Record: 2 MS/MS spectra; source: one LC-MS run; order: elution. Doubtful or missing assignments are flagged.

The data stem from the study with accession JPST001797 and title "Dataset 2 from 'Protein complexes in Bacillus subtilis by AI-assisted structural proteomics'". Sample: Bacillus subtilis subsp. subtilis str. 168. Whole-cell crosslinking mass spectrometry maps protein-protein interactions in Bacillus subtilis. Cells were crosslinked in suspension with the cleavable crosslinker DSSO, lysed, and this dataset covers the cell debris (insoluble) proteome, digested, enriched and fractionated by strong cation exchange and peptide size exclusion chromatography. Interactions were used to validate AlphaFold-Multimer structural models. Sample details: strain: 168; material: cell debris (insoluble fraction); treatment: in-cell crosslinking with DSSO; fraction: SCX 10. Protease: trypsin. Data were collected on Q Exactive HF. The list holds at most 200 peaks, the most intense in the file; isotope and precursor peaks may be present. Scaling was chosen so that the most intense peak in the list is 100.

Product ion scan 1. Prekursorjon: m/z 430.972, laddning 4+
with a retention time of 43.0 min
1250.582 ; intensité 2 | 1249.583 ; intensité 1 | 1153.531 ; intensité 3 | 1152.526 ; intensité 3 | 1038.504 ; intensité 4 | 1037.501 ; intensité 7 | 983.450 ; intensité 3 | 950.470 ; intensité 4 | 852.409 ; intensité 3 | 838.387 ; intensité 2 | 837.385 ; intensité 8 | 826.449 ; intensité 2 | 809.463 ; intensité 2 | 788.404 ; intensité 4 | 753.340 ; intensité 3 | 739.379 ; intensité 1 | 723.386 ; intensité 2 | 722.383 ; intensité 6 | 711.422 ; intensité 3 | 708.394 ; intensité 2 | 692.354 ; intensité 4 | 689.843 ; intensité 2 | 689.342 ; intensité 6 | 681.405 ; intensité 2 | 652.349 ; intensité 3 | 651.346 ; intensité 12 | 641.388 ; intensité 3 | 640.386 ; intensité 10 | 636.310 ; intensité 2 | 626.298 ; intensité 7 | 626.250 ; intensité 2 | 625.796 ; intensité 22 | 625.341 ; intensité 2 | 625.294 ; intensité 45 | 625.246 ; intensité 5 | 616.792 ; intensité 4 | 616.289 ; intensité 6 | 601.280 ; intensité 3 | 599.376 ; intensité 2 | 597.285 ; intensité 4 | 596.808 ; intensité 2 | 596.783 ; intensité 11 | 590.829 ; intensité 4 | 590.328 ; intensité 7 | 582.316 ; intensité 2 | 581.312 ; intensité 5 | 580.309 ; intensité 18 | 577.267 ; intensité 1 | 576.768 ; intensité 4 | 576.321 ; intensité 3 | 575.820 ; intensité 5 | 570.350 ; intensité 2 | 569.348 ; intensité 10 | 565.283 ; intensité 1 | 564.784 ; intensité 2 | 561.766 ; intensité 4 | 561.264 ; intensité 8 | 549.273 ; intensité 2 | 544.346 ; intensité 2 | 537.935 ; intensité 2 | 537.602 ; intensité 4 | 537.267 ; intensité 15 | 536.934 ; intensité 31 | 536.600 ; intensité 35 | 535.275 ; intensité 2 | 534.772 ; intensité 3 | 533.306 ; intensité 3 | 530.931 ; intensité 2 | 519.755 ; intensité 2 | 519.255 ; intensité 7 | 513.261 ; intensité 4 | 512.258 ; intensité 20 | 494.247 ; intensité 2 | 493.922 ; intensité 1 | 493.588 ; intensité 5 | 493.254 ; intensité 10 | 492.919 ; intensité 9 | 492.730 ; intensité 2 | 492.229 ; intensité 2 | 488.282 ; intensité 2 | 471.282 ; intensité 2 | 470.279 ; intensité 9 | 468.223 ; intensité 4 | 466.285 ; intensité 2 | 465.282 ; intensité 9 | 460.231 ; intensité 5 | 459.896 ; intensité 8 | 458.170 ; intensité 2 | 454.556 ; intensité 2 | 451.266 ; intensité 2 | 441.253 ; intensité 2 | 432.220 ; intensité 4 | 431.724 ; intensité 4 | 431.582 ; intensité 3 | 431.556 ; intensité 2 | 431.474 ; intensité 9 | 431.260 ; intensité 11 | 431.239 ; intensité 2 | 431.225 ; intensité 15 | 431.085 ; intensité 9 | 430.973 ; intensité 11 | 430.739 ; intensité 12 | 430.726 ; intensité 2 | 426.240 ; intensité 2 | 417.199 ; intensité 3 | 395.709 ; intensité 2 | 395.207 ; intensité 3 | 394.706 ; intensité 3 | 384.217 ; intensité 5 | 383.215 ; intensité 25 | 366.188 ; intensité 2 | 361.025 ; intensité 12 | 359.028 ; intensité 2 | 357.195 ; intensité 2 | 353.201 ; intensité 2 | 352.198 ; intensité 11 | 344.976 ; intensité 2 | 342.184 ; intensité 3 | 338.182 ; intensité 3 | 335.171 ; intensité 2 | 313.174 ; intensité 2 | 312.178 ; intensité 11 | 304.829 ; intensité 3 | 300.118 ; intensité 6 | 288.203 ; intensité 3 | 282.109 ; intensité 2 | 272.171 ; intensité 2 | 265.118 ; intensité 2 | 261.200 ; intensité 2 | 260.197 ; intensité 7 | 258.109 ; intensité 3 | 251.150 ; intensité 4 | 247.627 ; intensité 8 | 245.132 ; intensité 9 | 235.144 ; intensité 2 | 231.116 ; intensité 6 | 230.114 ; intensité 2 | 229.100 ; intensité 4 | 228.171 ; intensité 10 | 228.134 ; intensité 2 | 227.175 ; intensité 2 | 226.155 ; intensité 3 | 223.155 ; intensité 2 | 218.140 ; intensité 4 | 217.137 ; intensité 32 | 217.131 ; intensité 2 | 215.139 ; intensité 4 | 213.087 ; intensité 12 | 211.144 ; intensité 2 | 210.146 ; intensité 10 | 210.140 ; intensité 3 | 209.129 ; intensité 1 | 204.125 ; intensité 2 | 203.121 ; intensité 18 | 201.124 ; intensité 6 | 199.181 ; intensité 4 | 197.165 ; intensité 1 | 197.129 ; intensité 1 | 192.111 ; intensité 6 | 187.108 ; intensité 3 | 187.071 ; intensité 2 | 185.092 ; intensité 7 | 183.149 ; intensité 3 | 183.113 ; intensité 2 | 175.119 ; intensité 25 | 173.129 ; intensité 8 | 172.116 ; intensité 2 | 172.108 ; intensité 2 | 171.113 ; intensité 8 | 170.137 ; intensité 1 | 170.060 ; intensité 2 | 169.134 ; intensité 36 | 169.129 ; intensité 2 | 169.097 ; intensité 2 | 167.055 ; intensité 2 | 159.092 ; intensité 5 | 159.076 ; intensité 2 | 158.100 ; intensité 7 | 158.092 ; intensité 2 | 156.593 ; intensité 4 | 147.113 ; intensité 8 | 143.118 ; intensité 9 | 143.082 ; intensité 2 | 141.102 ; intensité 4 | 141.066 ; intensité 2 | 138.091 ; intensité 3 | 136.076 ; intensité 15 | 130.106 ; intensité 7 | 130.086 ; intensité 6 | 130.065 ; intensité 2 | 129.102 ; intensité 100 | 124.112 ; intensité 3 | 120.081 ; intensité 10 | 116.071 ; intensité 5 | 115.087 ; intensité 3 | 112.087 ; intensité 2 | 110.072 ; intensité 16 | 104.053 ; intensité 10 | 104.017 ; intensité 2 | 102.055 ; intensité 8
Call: IMVKPDSIN[-17.0265]DLEAHR
P(correct): 0.70
Interpreted peaks: 102.055 imm(E); 104.053 imm(M); 110.072 imm(H); 112.087 imm(R-NH3); 156.593 y2²⁺; 158.092 y1-NH3; 175.119 y1; 192.111 y3²⁺; 217.137 a2; 218.140 a2+i; 245.132 b2; 247.627 y4-H2O²⁺; 282.109 internal PDS-H2O; 300.118 internal PDS; 312.178 y2; 313.174 y5²⁺; 366.188 y3-NH3; 383.215 y3; 384.217 y3+i; 417.199 y11³⁺; 430.973 p⁴⁺; 431.225 p⁴⁺+i; 431.474 p⁴⁺+2i; 431.724 p⁴⁺+3i; 459.896 y12³⁺; 460.231 y12³⁺+i; 492.919 y13³⁺; 493.254 y13³⁺+i; 493.588 y13³⁺+2i; 493.922 y13³⁺+3i; 494.247 y4-H2O; 512.258 y4; 513.261 y4+i; 519.255 y9²⁺; 519.755 y9²⁺+i; 536.600 y14³⁺; 536.934 y14³⁺+i; 537.267 y14³⁺+2i; 537.602 y14³⁺+3i; 569.348 b5; 570.350 b5+i; 576.768 y10²⁺; 577.267 y10²⁺+i; 616.289 y11-H2O²⁺; 616.792 y11-H2O²⁺+i; 625.246 internal PDSIN[-17.0265]D; 625.294 y11²⁺; 625.341 y5; 625.796 y11²⁺+i; 626.298 y11²⁺+2i; 689.342 y12²⁺; 689.843 y12²⁺+i; 837.385 y7; 838.387 y7+i; 950.470 y8; 1037.501 y9; 1038.504 y9+i; 1152.526 y10; 1153.531 y10+i; 1249.583 y11; 1250.582 y11+i

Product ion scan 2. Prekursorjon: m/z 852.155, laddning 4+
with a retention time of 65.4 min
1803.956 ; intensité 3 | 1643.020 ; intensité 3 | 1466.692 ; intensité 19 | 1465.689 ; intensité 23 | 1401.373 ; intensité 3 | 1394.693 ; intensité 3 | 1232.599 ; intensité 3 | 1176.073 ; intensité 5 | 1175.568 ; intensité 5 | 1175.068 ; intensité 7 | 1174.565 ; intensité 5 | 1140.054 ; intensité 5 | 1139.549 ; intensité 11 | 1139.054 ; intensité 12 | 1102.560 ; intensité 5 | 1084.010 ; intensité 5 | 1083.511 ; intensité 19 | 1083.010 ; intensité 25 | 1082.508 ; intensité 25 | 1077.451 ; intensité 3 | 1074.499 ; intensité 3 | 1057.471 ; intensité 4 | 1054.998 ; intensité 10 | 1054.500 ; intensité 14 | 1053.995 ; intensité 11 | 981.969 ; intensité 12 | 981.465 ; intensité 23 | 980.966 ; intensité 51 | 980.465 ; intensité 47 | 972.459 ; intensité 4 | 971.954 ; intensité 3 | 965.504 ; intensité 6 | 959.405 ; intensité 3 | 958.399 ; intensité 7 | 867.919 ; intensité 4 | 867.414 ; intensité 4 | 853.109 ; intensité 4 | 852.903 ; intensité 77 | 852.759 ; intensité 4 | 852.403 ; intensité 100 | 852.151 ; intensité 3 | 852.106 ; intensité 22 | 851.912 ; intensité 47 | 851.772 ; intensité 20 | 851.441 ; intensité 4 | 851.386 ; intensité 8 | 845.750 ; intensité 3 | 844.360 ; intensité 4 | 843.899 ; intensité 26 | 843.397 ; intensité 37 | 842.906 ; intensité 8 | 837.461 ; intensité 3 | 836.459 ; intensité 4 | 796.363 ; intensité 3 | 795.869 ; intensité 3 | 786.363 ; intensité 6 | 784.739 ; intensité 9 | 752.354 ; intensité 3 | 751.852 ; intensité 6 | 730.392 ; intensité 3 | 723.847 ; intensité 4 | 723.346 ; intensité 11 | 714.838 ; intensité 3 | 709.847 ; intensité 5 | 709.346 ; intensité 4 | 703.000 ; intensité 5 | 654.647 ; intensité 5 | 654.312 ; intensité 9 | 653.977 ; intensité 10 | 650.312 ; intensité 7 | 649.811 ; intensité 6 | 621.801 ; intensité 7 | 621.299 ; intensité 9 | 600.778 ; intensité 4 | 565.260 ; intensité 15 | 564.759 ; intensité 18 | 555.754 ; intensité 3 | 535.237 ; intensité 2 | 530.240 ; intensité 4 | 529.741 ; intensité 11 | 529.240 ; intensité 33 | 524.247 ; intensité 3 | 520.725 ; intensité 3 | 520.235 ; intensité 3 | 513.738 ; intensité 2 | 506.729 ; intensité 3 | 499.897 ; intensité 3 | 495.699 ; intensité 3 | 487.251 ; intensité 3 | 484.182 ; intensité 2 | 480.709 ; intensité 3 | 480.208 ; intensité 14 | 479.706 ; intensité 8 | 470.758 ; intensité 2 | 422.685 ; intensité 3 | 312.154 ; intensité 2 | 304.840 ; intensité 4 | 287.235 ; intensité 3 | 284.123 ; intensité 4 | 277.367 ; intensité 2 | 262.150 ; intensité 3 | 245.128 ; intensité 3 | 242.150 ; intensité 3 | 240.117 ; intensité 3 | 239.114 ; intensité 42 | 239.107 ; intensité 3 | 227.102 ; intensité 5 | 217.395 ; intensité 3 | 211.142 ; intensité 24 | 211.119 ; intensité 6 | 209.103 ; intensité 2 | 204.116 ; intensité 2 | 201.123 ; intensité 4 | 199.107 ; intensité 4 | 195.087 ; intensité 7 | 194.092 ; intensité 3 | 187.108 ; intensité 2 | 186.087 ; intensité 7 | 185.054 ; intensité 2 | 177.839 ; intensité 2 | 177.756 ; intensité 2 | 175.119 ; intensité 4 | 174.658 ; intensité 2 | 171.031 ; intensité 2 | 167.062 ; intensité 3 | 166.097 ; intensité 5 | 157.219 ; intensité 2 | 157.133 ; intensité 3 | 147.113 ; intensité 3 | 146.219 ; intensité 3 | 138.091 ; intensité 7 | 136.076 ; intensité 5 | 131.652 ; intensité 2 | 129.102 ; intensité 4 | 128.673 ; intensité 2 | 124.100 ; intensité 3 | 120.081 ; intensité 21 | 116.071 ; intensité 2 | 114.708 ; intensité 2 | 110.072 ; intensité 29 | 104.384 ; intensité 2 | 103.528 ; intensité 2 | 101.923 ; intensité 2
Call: NM[+15.9949]HSTSVANVALGFPEGSVQMEHEGTGFVISR at M+1
P(correct): 0.85
Taxon: Bacillus subtilis
Order taken from the database: N1-A8, P15-E16, G17-E22, G25-I30
Interpreted peaks: 110.072 imm(H); 120.081 imm(F); 175.119 y1; 186.087 internal AN; 187.108 internal SV; 199.107 internal PE-CO; 201.123 internal IS; 227.102 internal PE; 242.150 internal ALG; 245.128 y2-NH3; 262.150 y2; 284.123 internal PEG; 422.685 b8²⁺; 479.706 b9²⁺; 480.208 b9²⁺+i; 480.709 b9²⁺+2i; 520.235 b10-H2O²⁺; 520.725 b10-NH3²⁺; 529.240 b10²⁺; 529.741 b10²⁺+i; 530.240 b10²⁺+2i; 555.754 b11-H2O²⁺; 564.759 b11²⁺; 565.260 b11²⁺+i; 621.299 b12²⁺; 621.801 b12²⁺+i; 649.811 b13²⁺; 650.312 b13²⁺+i; 653.977 y18³⁺; 654.312 y18³⁺+i; 654.647 y18³⁺+2i; 703.000 y19³⁺; 714.838 b14-NH3²⁺; 723.346 b14²⁺; 723.847 b14²⁺+i; 836.459 y8; 837.461 y8+i; 844.360 b8; 867.414 y16²⁺; 867.919 y16²⁺+i; 958.399 b9; 959.405 b9+i; 965.504 y9; 971.954 y18-NH3²⁺; 972.459 y18-NH3²⁺+i; 980.465 y18²⁺; 980.966 y18²⁺+i; 981.465 y18²⁺+2i; 981.969 y18²⁺+3i; 1053.995 y19²⁺; 1054.500 y19²⁺+i; 1054.998 y19²⁺+2i; 1057.471 b10; 1082.508 y20²⁺; 1083.010 y20²⁺+i; 1083.511 y20²⁺+2i; 1084.010 y20²⁺+3i; 1102.560 y10; 1139.054 y21²⁺; 1139.549 y21²⁺+i; 1140.054 y21²⁺+2i; 1174.565 y22²⁺; 1175.068 y22²⁺+i; 1175.568 y22²⁺+2i; 1176.073 y22²⁺+3i